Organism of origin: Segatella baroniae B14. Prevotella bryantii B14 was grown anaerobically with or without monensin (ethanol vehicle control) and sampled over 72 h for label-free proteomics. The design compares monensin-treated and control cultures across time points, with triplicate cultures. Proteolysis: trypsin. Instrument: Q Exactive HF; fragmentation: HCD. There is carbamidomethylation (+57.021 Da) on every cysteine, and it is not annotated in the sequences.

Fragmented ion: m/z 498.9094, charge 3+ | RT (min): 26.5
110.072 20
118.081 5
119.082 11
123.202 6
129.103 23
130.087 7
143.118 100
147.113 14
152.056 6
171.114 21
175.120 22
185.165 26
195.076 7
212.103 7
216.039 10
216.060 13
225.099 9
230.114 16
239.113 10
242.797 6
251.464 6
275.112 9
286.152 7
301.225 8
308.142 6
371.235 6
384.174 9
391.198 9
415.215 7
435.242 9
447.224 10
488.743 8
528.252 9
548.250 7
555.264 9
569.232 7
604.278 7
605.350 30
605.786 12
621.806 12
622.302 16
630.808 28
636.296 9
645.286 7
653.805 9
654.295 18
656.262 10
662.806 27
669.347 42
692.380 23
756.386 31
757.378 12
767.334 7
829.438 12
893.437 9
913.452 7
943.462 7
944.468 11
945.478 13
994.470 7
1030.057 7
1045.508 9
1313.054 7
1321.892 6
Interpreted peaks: immonium H 110.072, a2 143.118, b2 171.114, y1 175.120, int. HS 225.099, int. TH 239.113, y3 435.242, y7²⁺ 447.224, y8-H2O²⁺ 488.743, y9²⁺ 555.264, y5-CH4SO 605.350, y10²⁺ 605.786, y11-CH4SO²⁺ 630.808, y11-H2O²⁺ 653.805, y11-NH3²⁺ 654.295, y11²⁺ 662.806, y5 669.347, y6-CH4SO 692.380, y6 756.386, y7-CH4SO 829.438, y7 893.437, y8 994.470
Suggested sequence: AVNTDTHSPHM(ox)LR
Estimated probability: 98%
Molecular formula: C61H99N21O21S | Calculated monoisotopic mass: 1493.7045 Da | Matched intensity: 54% | Backbone bonds with an ion: 9 of 12 | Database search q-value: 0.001 | Source protein: Endopeptidase PepO (pepO, D8DUH8) | Species: Segatella baroniae | Measured neutral mass: 1493.706 Da | Order not shown by the fragments: A1-V2, P9-H10, M11-L12